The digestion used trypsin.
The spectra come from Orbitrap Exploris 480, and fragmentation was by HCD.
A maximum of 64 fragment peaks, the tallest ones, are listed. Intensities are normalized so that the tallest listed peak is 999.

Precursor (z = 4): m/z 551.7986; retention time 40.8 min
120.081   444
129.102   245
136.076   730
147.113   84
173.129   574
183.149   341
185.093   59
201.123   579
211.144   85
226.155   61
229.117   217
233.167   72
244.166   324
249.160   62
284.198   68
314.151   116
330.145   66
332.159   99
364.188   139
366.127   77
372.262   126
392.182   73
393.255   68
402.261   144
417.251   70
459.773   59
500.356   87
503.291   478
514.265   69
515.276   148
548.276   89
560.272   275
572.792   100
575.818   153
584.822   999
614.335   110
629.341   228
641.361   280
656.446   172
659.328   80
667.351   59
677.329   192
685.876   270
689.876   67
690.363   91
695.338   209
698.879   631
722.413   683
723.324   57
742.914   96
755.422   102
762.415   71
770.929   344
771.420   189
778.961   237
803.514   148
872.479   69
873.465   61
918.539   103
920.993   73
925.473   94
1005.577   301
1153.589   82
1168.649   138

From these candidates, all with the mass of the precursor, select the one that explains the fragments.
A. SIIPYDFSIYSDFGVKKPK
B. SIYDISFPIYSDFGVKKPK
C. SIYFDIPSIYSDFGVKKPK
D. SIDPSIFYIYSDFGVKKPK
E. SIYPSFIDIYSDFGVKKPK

Candidate E: SIYPSFIDIYSDFGVKKPK. A count of matched b and y ions gives 15 for A, 19 for B, 18 for C, 15 for D and 23 for E.

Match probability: 99%
Matched peaks: 584.822 y10++ | 136.076 imm Y | 698.879 y12++ | 201.123 b2 | 173.129 a2 | 503.291 y9++ | 120.081 imm F | 244.166 y2 | 1005.577 y9 | 641.361 y11++ | 560.272 int. PSFID | 129.102 y1-H2O | 229.117 int. ID | 695.338 b6 | 677.329 b6-H2O | 656.446 y6 | 575.818 y10-H2O++ | 803.514 y7 | 402.261 y7++ | 364.188 b3 | 1168.649 y10 | 372.262 y3 | 314.151 int. PSF-H2O | 614.335 y16+++ | 918.539 y8 | 755.422 y13++ | 332.159 int. PSF | 690.363 y12-NH3++ | 548.276 b5 | 500.356 y4 | 147.113 y1 | 366.127 int. YSD | 920.993 y16++ | 392.182 int. DIY | 872.479 y15++ | 689.876 y12-H2O++ | 226.155 y2-H2O | 185.093 int. PS | 459.773 y8++ | 667.351 a6